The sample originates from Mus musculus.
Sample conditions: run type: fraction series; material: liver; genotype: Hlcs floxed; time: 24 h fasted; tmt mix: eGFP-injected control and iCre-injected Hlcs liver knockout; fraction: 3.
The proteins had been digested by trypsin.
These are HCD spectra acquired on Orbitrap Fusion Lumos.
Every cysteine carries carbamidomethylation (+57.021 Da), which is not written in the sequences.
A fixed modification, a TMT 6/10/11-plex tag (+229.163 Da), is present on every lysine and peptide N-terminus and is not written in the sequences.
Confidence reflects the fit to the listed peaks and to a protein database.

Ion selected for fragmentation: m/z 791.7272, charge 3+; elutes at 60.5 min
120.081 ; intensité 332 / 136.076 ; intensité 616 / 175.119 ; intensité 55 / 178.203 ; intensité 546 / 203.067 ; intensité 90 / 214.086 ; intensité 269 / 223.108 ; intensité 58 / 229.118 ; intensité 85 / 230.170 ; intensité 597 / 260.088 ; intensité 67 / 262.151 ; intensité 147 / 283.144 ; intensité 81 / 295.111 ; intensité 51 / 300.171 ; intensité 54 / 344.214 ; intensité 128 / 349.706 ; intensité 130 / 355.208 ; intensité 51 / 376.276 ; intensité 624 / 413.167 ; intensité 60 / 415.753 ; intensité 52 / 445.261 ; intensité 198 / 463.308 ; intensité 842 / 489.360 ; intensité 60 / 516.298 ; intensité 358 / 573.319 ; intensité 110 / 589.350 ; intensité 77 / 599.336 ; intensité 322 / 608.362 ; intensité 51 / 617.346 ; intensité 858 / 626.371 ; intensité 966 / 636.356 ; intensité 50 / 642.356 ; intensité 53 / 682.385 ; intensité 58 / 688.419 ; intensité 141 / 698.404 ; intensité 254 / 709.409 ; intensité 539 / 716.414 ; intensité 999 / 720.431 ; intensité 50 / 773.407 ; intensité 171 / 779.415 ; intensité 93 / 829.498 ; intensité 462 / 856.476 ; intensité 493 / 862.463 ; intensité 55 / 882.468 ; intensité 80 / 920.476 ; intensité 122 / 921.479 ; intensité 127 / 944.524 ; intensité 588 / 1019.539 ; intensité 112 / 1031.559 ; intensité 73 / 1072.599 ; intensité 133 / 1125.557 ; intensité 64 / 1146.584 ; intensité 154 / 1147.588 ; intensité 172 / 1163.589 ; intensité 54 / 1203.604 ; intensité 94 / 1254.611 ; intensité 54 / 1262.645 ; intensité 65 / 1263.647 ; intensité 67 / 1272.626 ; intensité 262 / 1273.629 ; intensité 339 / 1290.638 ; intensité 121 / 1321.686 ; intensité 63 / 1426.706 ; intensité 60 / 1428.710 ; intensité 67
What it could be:
* NTATVLDSDGSYFM(ox)YSK (prob. 99%)
Mods: oxidation on M14 | Molecular formula: C99[13C]8H163N21[15N]2O35S | Monoisotopic mass: 2372.1612 Da | Error: -0.6 ppm | Share of listed intensity explained: 82% | Bond coverage: 16 of 16 | Measured neutral mass: 2372.160 Da
Annotated peaks: b5 = 716.414, y3 = 626.371, b4 = 617.346, y2 = 463.308, y1 = 376.276, immonium Y = 136.076, intact tag = 230.170, b7 = 944.524, y4-CH4SO = 709.409, y5-CH4SO = 856.476, b6 = 829.498, b3 = 516.298, b11-H2O iso1 = 1273.629, immonium F = 120.081, b4-H2O = 599.336, b11-H2O = 1272.626, b5-H2O = 698.404, b2 = 445.261, b9 iso1 = 1147.588, y4 = 773.407, b9 = 1146.584, a5 = 688.419, b1 = 344.214, y5 iso1 = 921.479, y5 = 920.476, b11 = 1290.638, y6-CH4SO = 1019.539, b10 = 1203.604, int(DS) = 203.067, int(LD) = 229.118, a4 = 589.350, b8 = 1031.559, a11 iso1 = 1263.647, int(SDG) = 260.088, a11 = 1262.645, y8-CH4SO = 1163.589, y3-H2O = 608.362, int(FM(ox)) = 295.111